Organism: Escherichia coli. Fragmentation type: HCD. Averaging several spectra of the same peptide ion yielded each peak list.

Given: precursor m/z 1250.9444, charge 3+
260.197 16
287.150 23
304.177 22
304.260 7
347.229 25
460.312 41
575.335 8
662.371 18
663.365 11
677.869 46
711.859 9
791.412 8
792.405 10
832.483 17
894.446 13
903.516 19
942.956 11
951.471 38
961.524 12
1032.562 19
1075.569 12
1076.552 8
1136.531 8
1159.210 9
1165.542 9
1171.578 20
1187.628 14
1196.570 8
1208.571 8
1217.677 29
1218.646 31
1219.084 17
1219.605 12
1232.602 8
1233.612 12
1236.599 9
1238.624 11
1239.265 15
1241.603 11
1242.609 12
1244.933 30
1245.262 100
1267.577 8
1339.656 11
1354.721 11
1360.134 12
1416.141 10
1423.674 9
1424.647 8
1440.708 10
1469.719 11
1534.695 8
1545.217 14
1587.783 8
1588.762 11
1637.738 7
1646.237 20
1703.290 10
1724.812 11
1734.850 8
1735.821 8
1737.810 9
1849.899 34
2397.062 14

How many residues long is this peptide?
Number of residues: 34.

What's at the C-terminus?
Lysine, K.

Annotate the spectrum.
y2+ (260.197) | b2-NH3+ (287.150) | b2+ (304.177) | y3+ (347.229) | y4+ (460.312) | y5+ (575.335) | y6+ (662.371) | b5+ (663.365) | y13++ (677.869) | b13-H2O++ (711.859) | b7+ (791.412) | y15++ (792.405) | y8+ (832.483) | y17++ (894.446) | y9+ (903.516) | y18-NH3++ (942.956) | y18++ (951.471) | b9+ (961.524) | y10+ (1032.562) | b10+ (1075.569) | y12+ (1217.677) | b11+ (1238.624) | precursor-H2O+++ (1244.933) | precursor-NH3+++ (1245.262) | b22++ (1267.577) | b12+ (1339.656) | y13+ (1354.721) | b24++ (1360.134) | b25-NH3++ (1416.141) | b13-NH3+ (1423.674) | b25++ (1424.647) | b13+ (1440.708) | y14+ (1469.719) | b28++ (1545.217) | b14+ (1587.783) | b29++ (1588.762) | b30-NH3++ (1637.738) | b30++ (1646.237) | b15+ (1734.850) | b32-NH3++ (1737.810) | b16+ (1849.899) | b21+ (2397.062)

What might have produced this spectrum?
FRPYVGAGINYTTFFDNGFNDHGKEAGLSDLSLK (prob. 0.99)

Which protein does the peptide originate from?
Outer membrane protein W (ompW, P0A915), residues 117 to 150.

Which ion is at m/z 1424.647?
What appears at m/z 1424.647 is b25++, namely the first 25 residues (FRPYVGAGINYTTFFDNGFNDHGKE), charge 2+.

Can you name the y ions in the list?
y2, y3, y4, y5, y6, y8, y9, y10, y12, y13, y14, y15, y17 and y18.

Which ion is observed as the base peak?
At m/z 1245.262: precursor-NH3+++, corresponding to the whole peptide after loss of ammonia.